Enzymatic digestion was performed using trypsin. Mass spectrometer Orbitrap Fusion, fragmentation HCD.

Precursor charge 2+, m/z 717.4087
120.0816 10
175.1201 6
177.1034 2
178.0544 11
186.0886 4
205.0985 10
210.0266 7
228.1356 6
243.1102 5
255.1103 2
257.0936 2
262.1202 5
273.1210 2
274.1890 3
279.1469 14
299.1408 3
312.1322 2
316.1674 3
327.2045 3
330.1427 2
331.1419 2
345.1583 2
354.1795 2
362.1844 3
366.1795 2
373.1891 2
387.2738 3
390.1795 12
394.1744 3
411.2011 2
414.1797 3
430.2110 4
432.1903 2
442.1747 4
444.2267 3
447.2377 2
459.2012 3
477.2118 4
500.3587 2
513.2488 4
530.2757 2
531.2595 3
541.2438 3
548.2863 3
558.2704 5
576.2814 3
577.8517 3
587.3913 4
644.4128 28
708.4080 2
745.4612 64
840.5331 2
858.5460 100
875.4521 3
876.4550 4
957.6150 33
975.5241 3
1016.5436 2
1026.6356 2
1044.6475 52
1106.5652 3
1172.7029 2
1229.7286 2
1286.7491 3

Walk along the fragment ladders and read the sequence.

The precursor at m/z 717.4087, charge 2+, has a neutral mass of 1432.803 Da.

We read the y series from the C-terminus, starting from water plus a proton (19.018):
y1 175.1201: +156.1023 = R
y2 274.1890: +99.0689 = V
y3 387.2738: +113.0848 = L/I
y4 500.3587: +113.0849 = L/I
y5 587.3913: +87.0326 = S
y6 644.4128: +57.0215 = G
y7 745.4612: +101.0484 = T
y8 858.5460: +113.0848 = L/I
y9 957.6150: +99.0690 = V
y10 1044.6475: +87.0325 = S
y11 1172.7029: +128.0554 = Q
y12 1229.7286: +57.0257 = G
y13 1286.7491: +57.0205 = G
Gap between the last y ion and the whole peptide (MH+): 147.06 = F

In the b series, reading runs from the N-terminus and begins at a proton (1.007):
b2 205.0985: +204.0912 = a gap, perhaps F + G
b3 262.1202: +57.0217 = G
b4 390.1795: +128.0593 = Q
b5 477.2118: +87.0323 = S
b6 576.2814: +99.0696 = V

Match = FGGQSVITGSIIVR, mass (calc.) = 1432.804 Da. Caveat: nothing in these steps tells L from I.

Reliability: 0.99
Peaks accounted for: imm. F = 120.08; y1 = 175.12; a2 = 177.10; internal GQ = 186.09; b2 = 205.10; internal GGQ = 243.11; internal GQS-H2O = 255.11; b3 = 262.12; internal GQS = 273.12; y2 = 274.19; internal GGQS = 330.14; a4 = 362.18; y3 = 387.27; b4 = 390.18; b5-H2O = 459.20; b5 = 477.21; y4 = 500.36; a6 = 548.29; b6-H2O = 558.27; b6 = 576.28; y11-H2O++ = 577.85; y5 = 587.39; y6 = 644.41; prec-H2O++ = 708.41; y7 = 745.46; y8-H2O = 840.53; y8 = 858.55; y9 = 957.62; y10-H2O = 1026.64; y10 = 1044.65; y11 = 1172.70; y12 = 1229.73; y13 = 1286.75